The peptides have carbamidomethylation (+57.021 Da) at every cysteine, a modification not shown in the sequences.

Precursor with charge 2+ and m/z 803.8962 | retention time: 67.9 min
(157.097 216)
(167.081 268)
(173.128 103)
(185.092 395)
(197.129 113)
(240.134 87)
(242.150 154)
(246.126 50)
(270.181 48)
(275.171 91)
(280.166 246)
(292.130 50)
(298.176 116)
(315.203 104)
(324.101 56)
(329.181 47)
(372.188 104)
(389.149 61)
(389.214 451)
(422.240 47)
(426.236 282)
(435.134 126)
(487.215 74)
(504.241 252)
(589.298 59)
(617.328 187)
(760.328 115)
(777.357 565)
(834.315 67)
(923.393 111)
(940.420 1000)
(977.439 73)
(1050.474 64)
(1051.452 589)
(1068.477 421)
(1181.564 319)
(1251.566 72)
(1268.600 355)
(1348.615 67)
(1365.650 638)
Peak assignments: 275.17 y3 | 389.21 y4 | 504.24 y5 | 617.33 y6 | 777.36 y7 | 940.42 y8 | 1068.48 y9 | 1181.56 y10 | 1268.60 y11 | 1365.65 y12 | 242.15 b3 | 426.24 b5 | 372.19 y4-NH3 | 487.22 y5-NH3 | 760.33 y7-NH3 | 923.39 y8-NH3 | 1050.47 y9-H2O | 1051.45 y9-NH3 | 1251.57 y11-NH3 | 1348.62 y12-NH3 | 157.10 internal PS-CO | 167.08 internal PS-H2O | 185.09 internal PS | 197.13 internal VP | 280.17 internal PSI-H2O | 292.13 internal QY | 298.18 internal PSI | 324.10 internal YC | 329.18 internal SIQ | 389.15 internal CLD | 589.30 internal PSIQY
Top candidate: AAVPSIQYCLDNGAK
Confidence in the match: 99%
Modifications: only the fixed ones
Elemental formula: C69H111N19O23S
Error: -2.6 ppm
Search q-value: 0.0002
Measured neutral mass: 1605.778 Da

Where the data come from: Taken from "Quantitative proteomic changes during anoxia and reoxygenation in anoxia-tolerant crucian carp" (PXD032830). Recorded for this sample: organism: Carassius carassius. Proteolytic enzyme: trypsin. The data come from Q Exactive.